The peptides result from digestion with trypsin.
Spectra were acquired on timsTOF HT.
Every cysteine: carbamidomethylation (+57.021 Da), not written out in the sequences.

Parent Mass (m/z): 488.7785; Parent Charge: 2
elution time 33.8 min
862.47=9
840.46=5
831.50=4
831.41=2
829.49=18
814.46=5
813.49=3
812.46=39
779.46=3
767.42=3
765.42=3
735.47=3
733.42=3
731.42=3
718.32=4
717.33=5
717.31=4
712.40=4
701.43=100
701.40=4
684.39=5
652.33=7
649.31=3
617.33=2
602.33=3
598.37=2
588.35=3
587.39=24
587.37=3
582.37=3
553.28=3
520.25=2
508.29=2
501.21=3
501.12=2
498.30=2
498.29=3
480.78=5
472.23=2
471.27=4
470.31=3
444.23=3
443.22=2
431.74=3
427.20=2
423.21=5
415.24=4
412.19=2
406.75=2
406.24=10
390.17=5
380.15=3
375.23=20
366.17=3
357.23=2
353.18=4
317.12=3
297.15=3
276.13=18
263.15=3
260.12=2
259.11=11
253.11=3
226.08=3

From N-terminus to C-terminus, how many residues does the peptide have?
A total of 8 residues.

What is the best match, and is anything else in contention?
{"FQNVIISR": "85%", "another sequence or form": "15%"}

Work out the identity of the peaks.
y6 = 701.43; y7-NH3 = 812.46; y5 = 587.39; y3 = 375.23; y7 = 829.49; b2 = 276.13; b2-NH3 = 259.11; y7-H2O++ = 406.24; b3 = 390.17; y6-NH3 = 684.39; y7++ = 415.24; b5 = 602.33; y4-H2O = 470.31; y3-H2O = 357.23